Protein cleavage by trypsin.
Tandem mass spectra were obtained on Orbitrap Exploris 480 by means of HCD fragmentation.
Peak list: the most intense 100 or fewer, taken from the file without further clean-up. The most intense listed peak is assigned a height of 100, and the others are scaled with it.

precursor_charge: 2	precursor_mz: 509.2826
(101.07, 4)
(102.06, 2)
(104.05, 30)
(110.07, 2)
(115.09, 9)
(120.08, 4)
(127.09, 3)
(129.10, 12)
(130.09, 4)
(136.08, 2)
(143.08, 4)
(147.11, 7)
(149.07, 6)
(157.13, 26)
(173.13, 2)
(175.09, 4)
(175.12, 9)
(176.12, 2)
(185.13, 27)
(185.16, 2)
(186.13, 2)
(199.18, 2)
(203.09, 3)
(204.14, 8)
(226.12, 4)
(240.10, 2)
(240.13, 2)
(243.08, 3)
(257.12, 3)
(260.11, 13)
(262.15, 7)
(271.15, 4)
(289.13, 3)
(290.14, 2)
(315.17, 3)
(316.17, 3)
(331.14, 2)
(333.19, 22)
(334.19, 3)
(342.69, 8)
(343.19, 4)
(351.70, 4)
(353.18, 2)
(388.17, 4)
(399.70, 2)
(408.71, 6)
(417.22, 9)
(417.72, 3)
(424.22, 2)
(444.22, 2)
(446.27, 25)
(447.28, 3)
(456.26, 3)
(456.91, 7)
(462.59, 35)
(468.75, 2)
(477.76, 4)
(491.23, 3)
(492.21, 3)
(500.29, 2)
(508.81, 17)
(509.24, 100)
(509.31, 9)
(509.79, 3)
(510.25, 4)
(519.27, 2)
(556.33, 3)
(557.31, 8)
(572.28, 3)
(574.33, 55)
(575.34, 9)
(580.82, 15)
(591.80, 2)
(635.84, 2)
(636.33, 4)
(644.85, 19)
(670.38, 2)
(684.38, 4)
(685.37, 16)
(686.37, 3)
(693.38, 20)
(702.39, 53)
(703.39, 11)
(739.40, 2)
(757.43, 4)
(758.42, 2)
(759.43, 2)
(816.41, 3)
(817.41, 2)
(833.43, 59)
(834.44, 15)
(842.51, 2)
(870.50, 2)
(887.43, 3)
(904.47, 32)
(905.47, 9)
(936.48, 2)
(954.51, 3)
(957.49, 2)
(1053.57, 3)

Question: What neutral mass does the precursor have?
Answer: The m/z less the proton mass (1.00728), all multiplied by 2, is 1016.551 Da.

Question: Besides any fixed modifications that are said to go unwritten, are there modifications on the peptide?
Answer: Nope.

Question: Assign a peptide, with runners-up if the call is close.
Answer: LAMQQIASR 0.99

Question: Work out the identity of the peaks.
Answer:
imm Q: 101.07
imm M: 104.05
a_2: 157.13
internal AM-CO: 175.09
y_1: 175.12
y_1 M+1: 176.12
b_2: 185.13
internal AM: 203.09
internal QQ: 257.12
internal MQ: 260.11
y_2: 262.15
b_3: 316.17
internal AMQ: 331.14
y_3: 333.19
y_6-H2O++: 342.69
y_6-H2O++ M+1: 343.19
y_6++: 351.70
internal MQQ: 388.17
y_7-NH3++: 408.71
y_7++: 417.22
y_7++ M+1: 417.72
y_4: 446.27
y_4 M+1: 447.28
y_5-H2O: 556.33
y_5-NH3: 557.31
b_5: 572.28
y_5: 574.33
y_5 M+1: 575.34
y_6-H2O: 684.38
b_6: 685.37
b_6 M+1: 686.37
y_6: 702.39
y_6 M+1: 703.39
y_7-NH3: 816.41
y_7-NH3 M+1: 817.41
y_7: 833.43
y_7 M+1: 834.44
y_8: 904.47
y_8 M+1: 905.47

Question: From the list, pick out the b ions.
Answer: b2, b3, b5 and b6.

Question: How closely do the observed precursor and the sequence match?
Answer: Theoretical m/z 509.2791; mass error +6.8 ppm.

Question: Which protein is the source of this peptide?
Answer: Conserved domain protein (DVU_1073, Q72D56, Nitratidesulfovibrio vulgaris), residues 89 to 97.